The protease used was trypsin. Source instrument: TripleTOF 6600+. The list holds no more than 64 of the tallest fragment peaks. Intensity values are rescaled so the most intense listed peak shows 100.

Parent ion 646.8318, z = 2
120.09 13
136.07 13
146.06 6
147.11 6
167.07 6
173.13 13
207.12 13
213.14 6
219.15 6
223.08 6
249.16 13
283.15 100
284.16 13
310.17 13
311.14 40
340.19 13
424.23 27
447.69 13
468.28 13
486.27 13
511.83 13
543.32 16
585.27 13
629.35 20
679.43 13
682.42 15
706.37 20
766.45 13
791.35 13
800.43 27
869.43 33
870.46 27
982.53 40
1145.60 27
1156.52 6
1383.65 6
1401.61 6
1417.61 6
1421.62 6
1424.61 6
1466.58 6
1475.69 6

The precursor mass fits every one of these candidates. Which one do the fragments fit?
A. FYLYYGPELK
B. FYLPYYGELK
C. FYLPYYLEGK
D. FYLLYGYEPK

A, that is, FYLYYGPELK.

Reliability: very strong
Identified fragments:
m/z 136.07: imm. Y
m/z 147.11: y1
m/z 283.15: a2
m/z 311.14: b2
m/z 424.23: b3
m/z 468.28: y4-H2O
m/z 543.32: y5
m/z 706.37: y6
m/z 869.43: y7
m/z 982.53: y8
m/z 1145.60: y9